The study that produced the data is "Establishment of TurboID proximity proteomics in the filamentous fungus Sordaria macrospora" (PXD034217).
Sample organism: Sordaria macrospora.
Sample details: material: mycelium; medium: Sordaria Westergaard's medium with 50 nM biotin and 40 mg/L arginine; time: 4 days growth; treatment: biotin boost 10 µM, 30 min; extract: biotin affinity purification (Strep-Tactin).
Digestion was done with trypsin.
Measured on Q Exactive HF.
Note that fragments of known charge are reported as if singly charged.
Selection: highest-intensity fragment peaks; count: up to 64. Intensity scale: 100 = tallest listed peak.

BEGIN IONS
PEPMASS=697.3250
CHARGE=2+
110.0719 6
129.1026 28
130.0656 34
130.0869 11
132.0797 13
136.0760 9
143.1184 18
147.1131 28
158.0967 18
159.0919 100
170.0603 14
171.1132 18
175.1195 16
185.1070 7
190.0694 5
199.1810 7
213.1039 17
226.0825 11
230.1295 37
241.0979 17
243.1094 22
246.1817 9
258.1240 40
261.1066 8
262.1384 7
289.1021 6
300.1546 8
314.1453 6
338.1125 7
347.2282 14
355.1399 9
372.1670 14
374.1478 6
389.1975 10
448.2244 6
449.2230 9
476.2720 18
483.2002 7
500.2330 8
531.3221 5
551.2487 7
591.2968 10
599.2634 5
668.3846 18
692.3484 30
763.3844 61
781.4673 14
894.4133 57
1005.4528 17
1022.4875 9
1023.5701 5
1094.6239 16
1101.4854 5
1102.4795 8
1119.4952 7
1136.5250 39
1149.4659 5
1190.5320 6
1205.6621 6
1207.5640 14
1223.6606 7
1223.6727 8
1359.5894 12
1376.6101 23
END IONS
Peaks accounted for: 147.1131 (y(1) +K), 246.1817 (y(2) +V), 347.2282 (y(3) +T), 476.2720 (y(4) +E), 591.2968 (y(5) +D), 692.3484 (y(6) +T), 763.3844 (y(7) +A), 1022.4875 (y(9) +QM), 1136.5250 (y(10) +N), 1207.5640 (y(11) +A), 258.1240 (b(2) +WA), 372.1670 (b(3) +N), 129.1026 (y(1)-H2O), 130.0869 (y(1)-NH3), 1005.4528 (y(9)-NH3), 1119.4952 (y(10)-NH3), 1190.5320 (y(11)-NH3), 355.1399 (b(3)-NH3), 483.2002 (b(4)-NH3), 230.1295 (a(2)), 243.1094 (int(NQ)), 314.1453 (int(ANQ)), 374.1478 (int(NQM)), 159.0919 (imm W)
Proposed peptides:
- WANQMATDETVK | 99%
Modified residues: none
Calculated mass: 1392.6344 Da
From protein: Uncharacterized protein (SMACR_01474, A0A8S8ZUC3)
Protein's organism: Sordaria macrospora
Measured neutral mass: 1392.635 Da